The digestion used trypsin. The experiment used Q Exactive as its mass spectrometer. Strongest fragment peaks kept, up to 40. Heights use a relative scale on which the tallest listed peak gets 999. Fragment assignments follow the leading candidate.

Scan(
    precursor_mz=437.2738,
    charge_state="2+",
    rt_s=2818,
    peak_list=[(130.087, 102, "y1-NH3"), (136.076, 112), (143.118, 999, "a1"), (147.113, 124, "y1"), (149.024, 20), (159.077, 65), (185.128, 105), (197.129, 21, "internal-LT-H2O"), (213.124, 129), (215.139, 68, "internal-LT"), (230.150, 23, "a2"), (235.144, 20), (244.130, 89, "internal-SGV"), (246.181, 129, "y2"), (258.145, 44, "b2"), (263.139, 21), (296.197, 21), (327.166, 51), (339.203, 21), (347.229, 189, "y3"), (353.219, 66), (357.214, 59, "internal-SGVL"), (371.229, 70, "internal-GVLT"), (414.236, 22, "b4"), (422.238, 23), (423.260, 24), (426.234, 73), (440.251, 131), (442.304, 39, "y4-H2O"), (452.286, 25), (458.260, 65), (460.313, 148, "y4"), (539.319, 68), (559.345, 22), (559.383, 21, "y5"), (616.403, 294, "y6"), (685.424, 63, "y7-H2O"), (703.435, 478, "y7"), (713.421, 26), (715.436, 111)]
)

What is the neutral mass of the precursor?
The calculation (m/z − 1.00728) × 2 returns 872.533 Da.

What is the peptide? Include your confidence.
(cam)-LSGVLTVK (good)